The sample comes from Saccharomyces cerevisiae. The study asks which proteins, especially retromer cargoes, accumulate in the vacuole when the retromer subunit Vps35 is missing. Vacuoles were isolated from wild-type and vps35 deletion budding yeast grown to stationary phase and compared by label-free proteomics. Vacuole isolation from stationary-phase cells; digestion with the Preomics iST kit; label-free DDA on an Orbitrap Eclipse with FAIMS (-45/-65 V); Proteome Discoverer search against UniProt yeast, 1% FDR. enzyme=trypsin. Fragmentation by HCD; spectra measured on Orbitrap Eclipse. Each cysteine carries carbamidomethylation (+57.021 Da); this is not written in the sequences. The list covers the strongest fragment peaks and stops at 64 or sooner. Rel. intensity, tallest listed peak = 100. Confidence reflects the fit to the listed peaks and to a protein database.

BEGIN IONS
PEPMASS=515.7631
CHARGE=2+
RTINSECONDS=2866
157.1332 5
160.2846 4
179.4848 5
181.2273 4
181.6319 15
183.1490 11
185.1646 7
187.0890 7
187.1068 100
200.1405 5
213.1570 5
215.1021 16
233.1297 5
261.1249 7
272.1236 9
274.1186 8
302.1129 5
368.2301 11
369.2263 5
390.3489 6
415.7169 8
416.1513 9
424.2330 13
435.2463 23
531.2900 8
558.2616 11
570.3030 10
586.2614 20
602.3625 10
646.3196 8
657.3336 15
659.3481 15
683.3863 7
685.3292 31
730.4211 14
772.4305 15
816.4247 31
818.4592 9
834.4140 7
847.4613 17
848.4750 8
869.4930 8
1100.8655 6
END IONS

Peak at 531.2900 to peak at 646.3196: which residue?
With a residue mass of 115.0269, aspartate (D) matches the gap of 115.0296.

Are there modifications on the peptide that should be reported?
No, nothing to report.

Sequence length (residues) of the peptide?
Length: 9 residues.

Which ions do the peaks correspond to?
368.2301 [y3] | 531.2900 [y4] | 646.3196 [y5] | 816.4247 [y7] | 215.1021 [b2] | 272.1236 [b3] | 187.1068 [a2]

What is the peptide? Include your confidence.
DVGLDYHVI [99%]

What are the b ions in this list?
b2 and b3.

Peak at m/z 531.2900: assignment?
Assignment for m/z 531.2900: y4, i.e. the last 4 residues (YHVI), charge 1+.